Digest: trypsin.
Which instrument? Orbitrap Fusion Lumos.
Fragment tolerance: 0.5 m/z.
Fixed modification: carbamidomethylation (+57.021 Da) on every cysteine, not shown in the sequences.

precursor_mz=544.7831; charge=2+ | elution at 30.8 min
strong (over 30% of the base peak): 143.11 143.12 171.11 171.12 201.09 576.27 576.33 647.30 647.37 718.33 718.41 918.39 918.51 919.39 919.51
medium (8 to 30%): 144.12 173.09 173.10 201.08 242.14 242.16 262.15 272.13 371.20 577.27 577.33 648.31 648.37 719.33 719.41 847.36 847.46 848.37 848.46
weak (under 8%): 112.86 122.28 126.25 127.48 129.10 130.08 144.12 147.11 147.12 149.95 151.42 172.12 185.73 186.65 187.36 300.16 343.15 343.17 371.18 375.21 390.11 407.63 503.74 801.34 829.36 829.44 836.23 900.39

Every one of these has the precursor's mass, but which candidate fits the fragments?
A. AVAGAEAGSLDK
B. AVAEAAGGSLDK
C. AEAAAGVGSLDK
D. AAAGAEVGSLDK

B
Per candidate, the matched b and y ions number 8 for A, 11 for B, 6 for C and 4 for D.

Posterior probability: 0.99
Peak assignments:
143.12: a2
918.51: y10
171.12: b2
718.41: y8
647.37: y7
576.33: y6
919.39: y10 isotope
847.46: y9
719.33: y8 isotope
242.14: b3
577.27: y6 isotope
848.37: y9 isotope
648.31: y7 isotope
262.15: y2
371.20: b4
147.12: y1
900.39: y10-H2O
829.36: y9-H2O
343.17: a4
129.10: y1-H2O
375.21: y3